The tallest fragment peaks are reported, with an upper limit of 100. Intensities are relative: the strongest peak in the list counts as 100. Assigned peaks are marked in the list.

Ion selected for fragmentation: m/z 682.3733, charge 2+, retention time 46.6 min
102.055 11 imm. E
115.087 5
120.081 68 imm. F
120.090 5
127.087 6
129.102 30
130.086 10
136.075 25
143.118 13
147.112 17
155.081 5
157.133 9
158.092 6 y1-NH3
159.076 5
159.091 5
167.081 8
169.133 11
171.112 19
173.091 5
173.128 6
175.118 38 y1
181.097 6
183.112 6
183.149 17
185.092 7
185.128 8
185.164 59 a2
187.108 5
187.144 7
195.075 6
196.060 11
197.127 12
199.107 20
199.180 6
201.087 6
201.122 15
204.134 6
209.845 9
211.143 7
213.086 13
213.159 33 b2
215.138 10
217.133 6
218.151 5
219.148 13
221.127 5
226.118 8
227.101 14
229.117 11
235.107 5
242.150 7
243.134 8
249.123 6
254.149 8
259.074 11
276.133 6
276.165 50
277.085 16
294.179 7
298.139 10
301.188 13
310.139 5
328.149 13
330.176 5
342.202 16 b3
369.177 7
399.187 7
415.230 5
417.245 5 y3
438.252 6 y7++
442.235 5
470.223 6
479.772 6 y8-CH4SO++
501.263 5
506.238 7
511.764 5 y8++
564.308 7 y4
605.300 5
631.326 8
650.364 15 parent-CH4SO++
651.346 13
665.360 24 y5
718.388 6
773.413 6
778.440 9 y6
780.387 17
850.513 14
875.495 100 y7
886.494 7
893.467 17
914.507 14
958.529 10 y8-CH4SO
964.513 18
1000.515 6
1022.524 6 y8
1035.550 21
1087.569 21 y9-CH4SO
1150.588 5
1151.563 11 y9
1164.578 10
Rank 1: IVEM[+15.9949]PITFLER
Estimated probability: 0.99
Mods: oxidation on M4
Mass error: +7.6 ppm
Explained intensity: 36%
Stretches of unproven order: I1-V2, L9-E10

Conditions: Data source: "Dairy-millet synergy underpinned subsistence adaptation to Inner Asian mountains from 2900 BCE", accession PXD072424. The sample was digested using trypsin. Tandem mass spectra were obtained on Q Exactive HF.